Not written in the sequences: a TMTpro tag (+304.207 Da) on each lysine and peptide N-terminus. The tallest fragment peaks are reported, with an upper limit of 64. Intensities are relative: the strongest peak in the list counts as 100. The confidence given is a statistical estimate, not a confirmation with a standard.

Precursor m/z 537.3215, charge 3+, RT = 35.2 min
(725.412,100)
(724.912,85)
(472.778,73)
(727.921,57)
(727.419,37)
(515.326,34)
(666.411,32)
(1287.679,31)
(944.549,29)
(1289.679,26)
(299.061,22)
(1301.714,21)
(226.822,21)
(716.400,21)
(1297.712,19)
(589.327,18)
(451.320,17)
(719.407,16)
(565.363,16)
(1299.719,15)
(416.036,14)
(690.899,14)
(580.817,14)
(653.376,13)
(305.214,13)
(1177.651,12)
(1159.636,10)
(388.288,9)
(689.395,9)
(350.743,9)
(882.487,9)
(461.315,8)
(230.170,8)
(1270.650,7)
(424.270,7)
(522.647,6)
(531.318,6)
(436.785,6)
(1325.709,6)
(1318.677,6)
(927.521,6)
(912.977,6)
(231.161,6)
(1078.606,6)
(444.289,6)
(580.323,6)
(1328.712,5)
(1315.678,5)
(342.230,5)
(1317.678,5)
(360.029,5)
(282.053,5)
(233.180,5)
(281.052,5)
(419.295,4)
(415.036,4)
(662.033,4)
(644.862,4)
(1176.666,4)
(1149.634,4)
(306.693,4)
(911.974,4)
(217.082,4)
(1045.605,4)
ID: RAPVTDTNK
Confidence: 0.99
Alternatives: none
Matched intensity: 28% | Protein match: Tetratricopeptide repeat protein (Bd0831, Q6MPL8) | Species: Bdellovibrio bacteriovorus
Peaks accounted for: 451.320 is y1; 565.363 is y2; 666.411 is y3; 882.487 is y5; 1078.606 is y7; 1149.634 is y8; 461.315 is b1; 231.161 is b1^2; 944.549 is b6; 472.778 is b6^2; 1045.605 is b7; 1159.636 is b8; 580.323 is b8^2; 515.326 is b2-NH3; 306.693 is b3-NH3^2; 927.521 is b6-NH3; 531.318 is precursor-H2O^3; 305.214 is whole tag

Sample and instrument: The sample was taken from Bdellovibrio bacteriovorus HD100. Conditions of this sample: strain: HD100 and K-12 MG1655; material: cell pellet; genotype: wild type; medium: Ca/HEPES buffer. Protease for the digest: trypsin. The measurements were made on Orbitrap Fusion Lumos.